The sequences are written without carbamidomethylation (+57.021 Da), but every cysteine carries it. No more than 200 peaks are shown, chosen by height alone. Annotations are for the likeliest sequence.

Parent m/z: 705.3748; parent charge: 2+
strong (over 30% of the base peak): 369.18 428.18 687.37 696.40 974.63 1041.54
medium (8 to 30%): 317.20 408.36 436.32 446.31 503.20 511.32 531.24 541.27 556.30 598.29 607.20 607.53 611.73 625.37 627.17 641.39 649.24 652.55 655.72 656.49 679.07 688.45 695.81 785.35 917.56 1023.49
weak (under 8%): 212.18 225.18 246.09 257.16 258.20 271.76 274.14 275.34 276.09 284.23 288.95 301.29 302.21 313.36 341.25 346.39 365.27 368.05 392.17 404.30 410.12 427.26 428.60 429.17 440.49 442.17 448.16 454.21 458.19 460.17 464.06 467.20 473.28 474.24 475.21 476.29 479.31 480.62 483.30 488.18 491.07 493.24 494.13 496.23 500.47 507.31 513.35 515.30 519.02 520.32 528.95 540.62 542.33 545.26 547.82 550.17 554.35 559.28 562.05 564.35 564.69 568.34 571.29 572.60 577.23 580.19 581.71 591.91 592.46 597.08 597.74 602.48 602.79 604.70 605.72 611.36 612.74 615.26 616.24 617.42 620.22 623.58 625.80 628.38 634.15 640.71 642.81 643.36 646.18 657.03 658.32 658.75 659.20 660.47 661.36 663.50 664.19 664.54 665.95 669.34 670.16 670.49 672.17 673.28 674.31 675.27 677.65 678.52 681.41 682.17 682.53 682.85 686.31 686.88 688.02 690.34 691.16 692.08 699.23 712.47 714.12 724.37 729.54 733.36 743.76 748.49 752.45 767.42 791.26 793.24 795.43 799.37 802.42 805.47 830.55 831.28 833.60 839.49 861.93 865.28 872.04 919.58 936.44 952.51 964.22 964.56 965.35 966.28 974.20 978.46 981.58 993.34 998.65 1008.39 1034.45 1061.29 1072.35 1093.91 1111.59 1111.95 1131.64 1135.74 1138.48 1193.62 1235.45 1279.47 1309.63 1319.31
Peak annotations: y3 at 317.20 | a4 at 408.36 | b4 at 436.32 | y4 at 446.31 | b5 at 493.24 | y11++ at 556.30 | y6-NH3 at 641.39 | b7 at 681.41 | parent-H2O++ at 696.40 | y7 at 729.54 | b8 at 752.45 | y8 at 830.55 | y9 at 917.56 | b10 at 964.56 | y10 at 974.63
Best candidate: VAQHGSTALVEAAR
Certainty: very strong
Other possibilities: nothing close
Modified residues: none
Mass error: -5.1 ppm
Explained intensity: 21%
Bond coverage: 8 of 13
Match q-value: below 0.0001
Protein match: Uncharacterized protein (AB1Y20_000204, A0AB34K5Q0)
Residues: 284-297
Organism: Prymnesium parvum

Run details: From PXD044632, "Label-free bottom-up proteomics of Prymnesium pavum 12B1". The sample was prepared from Prymnesium parvum. Cleaved with trypsin. Spectra from Orbitrap Fusion, fragmentation method CID. The fragment scans are low resolution (about ±0.5 m/z).